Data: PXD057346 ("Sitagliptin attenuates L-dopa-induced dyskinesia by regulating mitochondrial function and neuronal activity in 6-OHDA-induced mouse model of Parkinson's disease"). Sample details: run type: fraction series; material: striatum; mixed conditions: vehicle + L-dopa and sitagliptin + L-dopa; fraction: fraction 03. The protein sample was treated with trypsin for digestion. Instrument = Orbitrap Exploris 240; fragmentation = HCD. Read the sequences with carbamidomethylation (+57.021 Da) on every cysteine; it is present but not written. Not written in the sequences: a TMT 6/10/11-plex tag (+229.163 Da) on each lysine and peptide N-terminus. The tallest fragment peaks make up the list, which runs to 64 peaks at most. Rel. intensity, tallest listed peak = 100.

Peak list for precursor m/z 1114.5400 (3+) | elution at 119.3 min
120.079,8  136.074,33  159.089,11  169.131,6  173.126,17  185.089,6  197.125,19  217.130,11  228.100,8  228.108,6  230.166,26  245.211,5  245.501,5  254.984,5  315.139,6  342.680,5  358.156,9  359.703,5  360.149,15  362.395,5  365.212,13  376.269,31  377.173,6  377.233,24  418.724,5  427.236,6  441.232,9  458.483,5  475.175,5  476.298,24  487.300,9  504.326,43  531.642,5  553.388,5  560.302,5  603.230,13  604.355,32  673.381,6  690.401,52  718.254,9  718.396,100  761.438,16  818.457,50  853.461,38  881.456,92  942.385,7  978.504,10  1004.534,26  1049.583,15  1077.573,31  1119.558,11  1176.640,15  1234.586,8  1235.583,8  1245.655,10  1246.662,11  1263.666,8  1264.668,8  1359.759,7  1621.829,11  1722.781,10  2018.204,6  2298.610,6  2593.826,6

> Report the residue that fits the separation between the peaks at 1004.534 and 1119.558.
Gap of 115.024 observed, consistent with residue mass 115.027 for aspartate (D).

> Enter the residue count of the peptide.
24 residues long.

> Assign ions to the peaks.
[(376.269, "y1 +K"), (504.326, "y2 +Q"), (690.401, "y3 +W"), (761.438, "y4 +A"), (818.457, "y5 +G"), (1004.534, "y6 +W"), (1119.558, "y7 +D"), (1234.586, "y8 +D"), (377.233, "b1 +F"), (476.298, "b2 +V"), (604.355, "b3 +Q"), (718.396, "b4 +N"), (881.456, "b5 +Y"), (978.504, "b6 +P"), (1077.573, "b7 +V"), (1176.640, "b8 +V"), (1263.666, "b9 +S"), (487.300, "y2-NH3"), (673.381, "y3-NH3"), (1245.655, "b9-H2O"), (853.461, "a5"), (1049.583, "a7"), (169.131, "int(PV-CO)"), (197.125, "int(PV)"), (315.139, "int(WQ)"), (358.156, "int(IED)"), (360.149, "int(DPF)"), (475.175, "int(DPFD)"), (603.230, "int(PFDQD)"), (718.254, "int(PFDQDD)"), (120.079, "immonium F"), (136.074, "immonium Y"), (159.089, "immonium W"), (230.166, "tag ion"), (1235.583, "y8 13C"), (1246.662, "b9-H2O 13C"), (1264.668, "b9 13C")]

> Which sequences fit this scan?
* FVQNYPVVSIEDPFDQDDWGAWQK	secure, 99%

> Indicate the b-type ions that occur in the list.
b1, b2, b3, b4, b5, b6, b7, b8 and b9.